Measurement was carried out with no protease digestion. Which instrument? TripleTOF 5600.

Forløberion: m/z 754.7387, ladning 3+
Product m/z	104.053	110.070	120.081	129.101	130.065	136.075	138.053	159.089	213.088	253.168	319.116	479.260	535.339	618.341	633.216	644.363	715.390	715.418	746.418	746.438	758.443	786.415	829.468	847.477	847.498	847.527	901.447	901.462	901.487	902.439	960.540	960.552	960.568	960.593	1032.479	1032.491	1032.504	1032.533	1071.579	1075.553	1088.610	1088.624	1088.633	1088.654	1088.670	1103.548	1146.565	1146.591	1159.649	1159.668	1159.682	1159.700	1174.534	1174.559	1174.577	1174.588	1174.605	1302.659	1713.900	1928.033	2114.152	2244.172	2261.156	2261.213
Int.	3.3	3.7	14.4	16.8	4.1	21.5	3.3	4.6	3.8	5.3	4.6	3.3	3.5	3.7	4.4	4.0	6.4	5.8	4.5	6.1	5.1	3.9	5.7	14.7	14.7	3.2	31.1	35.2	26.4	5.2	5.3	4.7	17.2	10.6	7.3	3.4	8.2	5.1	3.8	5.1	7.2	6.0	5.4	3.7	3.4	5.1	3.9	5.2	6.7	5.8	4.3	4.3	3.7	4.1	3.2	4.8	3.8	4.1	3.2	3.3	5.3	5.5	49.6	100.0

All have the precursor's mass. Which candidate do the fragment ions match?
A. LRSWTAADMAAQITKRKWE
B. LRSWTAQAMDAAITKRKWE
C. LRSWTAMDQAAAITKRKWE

The answer is A. A count of matched b and y ions gives 14 for A, 7 for B and 7 for C.

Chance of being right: 99%
Explained peaks: 618.34 [y4], 746.44 [y5], 847.48 [y6], 960.57 [y7], 1088.62 [y8], 1159.65 [y9], 644.36 [b5], 715.39 [b6], 786.42 [b7], 901.45 [b8], 1032.49 [b9], 1103.55 [b10], 1174.56 [b11], 1302.66 [b12], 829.47 [y6-18], 1071.58 [y8-17], 253.17 [b2-17], 758.44 [a7], 1146.57 [a11], 104.05 [immonium M], 159.09 [immonium W], 902.44 [b8 M+1]